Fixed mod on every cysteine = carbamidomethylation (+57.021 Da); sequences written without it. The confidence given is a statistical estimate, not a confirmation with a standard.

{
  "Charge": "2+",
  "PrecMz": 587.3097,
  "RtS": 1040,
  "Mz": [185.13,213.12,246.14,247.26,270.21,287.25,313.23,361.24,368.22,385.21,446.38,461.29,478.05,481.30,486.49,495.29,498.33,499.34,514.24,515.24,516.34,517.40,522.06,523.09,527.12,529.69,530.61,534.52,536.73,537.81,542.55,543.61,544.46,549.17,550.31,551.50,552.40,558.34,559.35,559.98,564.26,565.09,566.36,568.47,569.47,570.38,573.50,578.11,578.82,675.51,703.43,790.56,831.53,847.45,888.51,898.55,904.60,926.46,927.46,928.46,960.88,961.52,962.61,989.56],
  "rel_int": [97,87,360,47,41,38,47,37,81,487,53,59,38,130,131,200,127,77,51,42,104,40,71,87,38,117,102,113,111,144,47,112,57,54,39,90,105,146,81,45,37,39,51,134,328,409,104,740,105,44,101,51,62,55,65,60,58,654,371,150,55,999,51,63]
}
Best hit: VIGGGDSAAAVEK 0.99
Elemental formula: C49H84N14O19
Mass error: +1.0 ppm
Intensity explained: 30%
Bond coverage: 8 of 12
From protein: Phosphoglycerate kinase (pgk, P40924)
Position in protein: 347-359
Organism: Bacillus subtilis
Precursor neutral mass: 1172.605 Da
Specificity: one end was not made by the enzyme
Stretches of unproven order: S7-A9, A10-V11, E12-K13
Annotation: 446.38 y4, 675.51 y7, 790.56 y8, 847.45 y9, 904.60 y10, 961.52 y11, 537.81 y12^2, 213.12 b2, 270.21 b3, 898.55 b11, 185.13 a2, 481.30 b6-18 or y11^2, 578.11 precursor-18^2, 962.61 y11 isotope

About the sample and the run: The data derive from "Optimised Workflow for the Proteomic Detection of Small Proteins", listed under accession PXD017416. The biological source of the sample is Bacillus subtilis subsp. subtilis str. 168. Conditions of this sample: strain: 168 trp+; material: cells (intracellular proteins); extract: Lys-C digest; method: LTQ Orbitrap Elite, CID. How were the ions fragmented? By CID. Fragment m/z values are accurate only to about 0.5.